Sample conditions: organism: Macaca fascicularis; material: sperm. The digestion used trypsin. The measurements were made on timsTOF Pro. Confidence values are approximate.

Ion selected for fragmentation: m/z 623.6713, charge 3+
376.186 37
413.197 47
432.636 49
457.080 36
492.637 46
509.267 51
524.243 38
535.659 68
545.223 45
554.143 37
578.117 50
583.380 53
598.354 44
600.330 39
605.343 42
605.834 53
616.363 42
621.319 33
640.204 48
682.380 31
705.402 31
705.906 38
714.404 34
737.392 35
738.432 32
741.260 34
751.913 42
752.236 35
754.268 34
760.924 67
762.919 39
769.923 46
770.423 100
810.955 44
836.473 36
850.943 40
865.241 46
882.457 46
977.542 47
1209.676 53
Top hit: TMVQSITLLEHQLVEK
Reliability: 0.90
Formula: C82H141N21O26S
Calculated mass: 1868.0077 Da
Precursor error: -8.4 ppm
Bond coverage: 4 of 15
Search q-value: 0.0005
Order taken from the database: T1-Q4, S5-I6, T7-L9, E10-H11, Q12-K16
Matched peaks: y5 (616.36), y7 +EH (882.46), y10 +TLL (1209.68), y10^2 (605.34), y12^2 +SI (705.40), y5-H2O (598.35), y8-H2O (977.54), y13-NH3^2 (760.92), y12^2 13C (705.91)